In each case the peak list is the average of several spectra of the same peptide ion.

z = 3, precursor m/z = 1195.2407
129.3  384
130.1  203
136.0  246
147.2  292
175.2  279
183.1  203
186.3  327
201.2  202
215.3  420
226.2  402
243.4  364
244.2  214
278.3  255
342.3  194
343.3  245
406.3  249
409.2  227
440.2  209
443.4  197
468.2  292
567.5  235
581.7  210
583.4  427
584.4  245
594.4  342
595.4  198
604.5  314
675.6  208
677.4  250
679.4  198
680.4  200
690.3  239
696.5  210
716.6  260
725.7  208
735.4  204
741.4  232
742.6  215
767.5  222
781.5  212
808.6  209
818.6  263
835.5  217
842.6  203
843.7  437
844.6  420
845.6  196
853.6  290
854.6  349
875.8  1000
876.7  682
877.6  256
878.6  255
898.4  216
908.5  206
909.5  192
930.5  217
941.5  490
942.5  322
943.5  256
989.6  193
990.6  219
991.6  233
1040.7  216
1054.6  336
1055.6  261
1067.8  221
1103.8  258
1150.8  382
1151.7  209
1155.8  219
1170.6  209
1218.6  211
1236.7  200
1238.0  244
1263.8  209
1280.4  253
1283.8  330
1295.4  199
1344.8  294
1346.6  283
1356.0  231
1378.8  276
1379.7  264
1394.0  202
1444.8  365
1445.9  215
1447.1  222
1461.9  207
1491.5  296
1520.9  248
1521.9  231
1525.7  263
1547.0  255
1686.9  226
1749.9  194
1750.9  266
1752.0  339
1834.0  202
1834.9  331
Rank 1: EIVQDVTLHDLDAANAQPQGGQ[Deamidated]DILSLM[Oxidation]GQMMK
Probability: 0.65
Runners-up: EIVQDVTLHDLDAAN[Deamidated]AQPQGGQDILSLM[Oxidation]GQMMK, 0.10; EIVQDVTLHDLDAANAQPQGGQDILSLM[Oxidation]GQ[Deamidated]MMK, 0.05; EIVQDVTLHDLDAANAQPQ[Deamidated]GGQDILSLM[Oxidation]GQMMK, 0.05
Localization is not certain.
Fragment assignments for the first candidate: y1 = 147.2 | y2 = 278.3 | y3 = 409.2 | y5 = 594.4 | y6 = 741.4 | y7 = 854.6 | y8 = 941.5 | y9 = 1054.6 | y14 = 1525.7 | y16 = 1750.9 | y16²⁺ = 875.8 | y21²⁺ = 1103.8 | b2 = 243.4 | b3 = 342.3 | b10 = 1150.8 | b11 = 1263.8 | b12 = 1378.8 | b12²⁺ = 690.3 | b13²⁺ = 725.7 | b14 = 1520.9 | b16²⁺ = 853.6 | b17 = 1834.0 | y1-H2O = 129.3 | y28-H2O²⁺ = 1491.5 | b5-H2O = 567.5 | b7-H2O = 767.5 | b17-H2O²⁺ = 908.5 | a2 = 215.3 | y8 13C = 942.5 | y9 13C = 1055.6 | b12 13C = 1379.7 | b14 13C = 1521.9 | y16 13C = 1752.0

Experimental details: Sample: Zea mays. Peptides were fragmented with HCD. Fragments were measured at unit resolution, so match them within 0.5 m/z.